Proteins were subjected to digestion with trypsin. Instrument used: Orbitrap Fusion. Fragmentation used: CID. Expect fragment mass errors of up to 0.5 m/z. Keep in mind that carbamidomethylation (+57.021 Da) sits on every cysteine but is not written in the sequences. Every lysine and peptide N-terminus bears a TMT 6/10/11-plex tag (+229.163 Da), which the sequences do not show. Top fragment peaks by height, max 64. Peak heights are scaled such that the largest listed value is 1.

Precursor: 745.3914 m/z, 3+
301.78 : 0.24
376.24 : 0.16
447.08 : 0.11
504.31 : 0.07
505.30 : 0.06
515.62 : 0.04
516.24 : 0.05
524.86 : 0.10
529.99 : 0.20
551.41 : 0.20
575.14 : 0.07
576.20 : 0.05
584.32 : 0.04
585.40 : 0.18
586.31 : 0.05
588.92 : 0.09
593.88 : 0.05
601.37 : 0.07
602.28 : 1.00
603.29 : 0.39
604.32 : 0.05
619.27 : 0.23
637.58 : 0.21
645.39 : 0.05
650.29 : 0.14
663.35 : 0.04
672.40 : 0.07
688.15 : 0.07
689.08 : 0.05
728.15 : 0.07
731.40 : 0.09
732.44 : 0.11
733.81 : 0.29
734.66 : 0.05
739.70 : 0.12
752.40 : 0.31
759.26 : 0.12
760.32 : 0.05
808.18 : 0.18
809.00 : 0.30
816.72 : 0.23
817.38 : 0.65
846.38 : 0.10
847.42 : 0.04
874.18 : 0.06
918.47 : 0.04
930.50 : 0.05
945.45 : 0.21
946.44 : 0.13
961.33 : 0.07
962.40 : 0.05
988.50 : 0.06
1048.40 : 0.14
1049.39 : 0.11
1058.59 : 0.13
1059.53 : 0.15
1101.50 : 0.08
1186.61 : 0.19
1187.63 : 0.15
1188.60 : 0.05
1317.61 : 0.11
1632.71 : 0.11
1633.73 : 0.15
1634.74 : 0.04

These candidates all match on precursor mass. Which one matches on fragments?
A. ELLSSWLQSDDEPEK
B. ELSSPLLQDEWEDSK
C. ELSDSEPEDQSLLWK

The peptide is ELLSSWLQSDDEPEK (A). b and y ions with a match: 18 for A, 2 for B and 2 for C.

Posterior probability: 0.99
Ion assignments:
- y3++, 301.78
- y1, 376.24
- y7++, 524.86
- b7++, 529.99
- y3-H2O, 584.32
- b3, 585.40
- b3 isotope, 586.31
- y8++, 588.92
- b8++, 593.88
- y3, 602.28
- y3 isotope, 603.29
- b9++, 637.58
- y9++, 645.39
- b4, 672.40
- y4, 731.40
- p-H2O+++, 739.70
- b11++, 752.40
- b5, 759.26
- b5 isotope, 760.32
- b12++, 817.38
- y5, 846.38
- y5 isotope, 847.42
- b6, 945.45
- b6 isotope, 946.44
- y6, 961.33
- y7, 1048.40
- y7 isotope, 1049.39
- b7, 1058.59
- b8, 1186.61
- b8 isotope, 1187.63
- b12, 1632.71